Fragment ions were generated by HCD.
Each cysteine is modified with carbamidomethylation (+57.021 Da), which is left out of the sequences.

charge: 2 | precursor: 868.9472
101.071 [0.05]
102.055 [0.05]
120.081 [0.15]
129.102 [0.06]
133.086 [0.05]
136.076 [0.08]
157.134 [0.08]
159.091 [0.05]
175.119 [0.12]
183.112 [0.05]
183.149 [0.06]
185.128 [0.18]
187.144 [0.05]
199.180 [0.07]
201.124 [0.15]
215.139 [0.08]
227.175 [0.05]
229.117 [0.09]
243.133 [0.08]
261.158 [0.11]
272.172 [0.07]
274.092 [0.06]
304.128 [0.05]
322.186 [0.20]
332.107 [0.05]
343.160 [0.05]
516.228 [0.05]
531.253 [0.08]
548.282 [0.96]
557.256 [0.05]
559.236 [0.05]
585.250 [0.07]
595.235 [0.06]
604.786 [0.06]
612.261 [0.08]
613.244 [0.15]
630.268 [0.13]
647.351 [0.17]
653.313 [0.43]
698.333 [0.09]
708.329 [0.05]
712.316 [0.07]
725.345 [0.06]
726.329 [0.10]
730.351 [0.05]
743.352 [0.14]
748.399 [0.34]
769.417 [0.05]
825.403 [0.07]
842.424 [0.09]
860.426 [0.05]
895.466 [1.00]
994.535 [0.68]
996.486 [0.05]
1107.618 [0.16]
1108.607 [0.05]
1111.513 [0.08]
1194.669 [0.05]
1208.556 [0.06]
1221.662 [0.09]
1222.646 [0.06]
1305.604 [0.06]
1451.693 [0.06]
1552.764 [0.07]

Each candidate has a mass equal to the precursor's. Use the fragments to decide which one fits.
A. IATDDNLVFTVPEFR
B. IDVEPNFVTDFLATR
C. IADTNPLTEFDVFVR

A, i.e. IATDDNLVFTVPEFR. In terms of matched b and y ions, the counts are 15 for A, 2 for B and 4 for C.

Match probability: 99%
Fragment assignments:
imm(E) 102.055
imm(F) 120.081
a2 157.134
y1 175.119
int(TV-H2O) 183.112
b2 185.128
int(TV) 201.124
y2 322.186
int(TDD) 332.107
int(DNL) 343.160
b5 516.228
y4-NH3 531.253
y4 548.282
b6-H2O 612.261
b6-NH3 613.244
b6 630.268
y5 647.351
b7-H2O 725.345
b7-NH3 726.329
b7 743.352
y6 748.399
b8-NH3 825.403
b8 842.424
parent-NH3(2+) 860.426
y7 895.466
y8 994.535
y9 1107.618
y10 1221.662
y13 1552.764